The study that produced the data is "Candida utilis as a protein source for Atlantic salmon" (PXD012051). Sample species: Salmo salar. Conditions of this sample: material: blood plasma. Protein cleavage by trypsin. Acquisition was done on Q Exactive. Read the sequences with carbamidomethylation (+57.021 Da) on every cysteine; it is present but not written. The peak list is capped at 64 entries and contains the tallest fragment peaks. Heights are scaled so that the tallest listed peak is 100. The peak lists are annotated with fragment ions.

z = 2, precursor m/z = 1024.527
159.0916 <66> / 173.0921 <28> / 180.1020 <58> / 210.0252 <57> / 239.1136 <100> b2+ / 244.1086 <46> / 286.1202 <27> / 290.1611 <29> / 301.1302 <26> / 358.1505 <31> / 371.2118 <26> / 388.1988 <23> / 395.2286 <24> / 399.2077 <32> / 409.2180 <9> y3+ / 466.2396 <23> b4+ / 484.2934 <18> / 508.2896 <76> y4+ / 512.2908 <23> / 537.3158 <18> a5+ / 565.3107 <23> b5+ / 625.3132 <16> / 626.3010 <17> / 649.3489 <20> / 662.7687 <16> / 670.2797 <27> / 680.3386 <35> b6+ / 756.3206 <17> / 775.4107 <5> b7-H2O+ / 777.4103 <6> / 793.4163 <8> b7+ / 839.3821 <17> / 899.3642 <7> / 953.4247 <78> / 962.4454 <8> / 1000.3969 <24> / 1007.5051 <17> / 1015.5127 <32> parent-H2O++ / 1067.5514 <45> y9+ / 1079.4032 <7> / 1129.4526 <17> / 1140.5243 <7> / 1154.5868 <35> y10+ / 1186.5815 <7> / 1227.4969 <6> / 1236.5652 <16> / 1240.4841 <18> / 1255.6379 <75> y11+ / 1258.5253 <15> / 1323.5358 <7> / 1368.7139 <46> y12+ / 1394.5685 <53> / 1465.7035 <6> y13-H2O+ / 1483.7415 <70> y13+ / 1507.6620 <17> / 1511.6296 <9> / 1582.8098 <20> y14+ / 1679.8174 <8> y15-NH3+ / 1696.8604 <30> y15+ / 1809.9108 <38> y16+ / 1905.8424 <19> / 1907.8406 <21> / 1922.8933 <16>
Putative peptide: HTLNVDITSPTFVDVSFR
Match confidence: very high
Calculated mass: 2047.0375 Da
Share of listed intensity explained: 41%
Cleavages seen: 10 of 17
From protein: Apolipoprotein B-100 (apoba, A0A1S3SQ44)
Observed mass: 2047.039 Da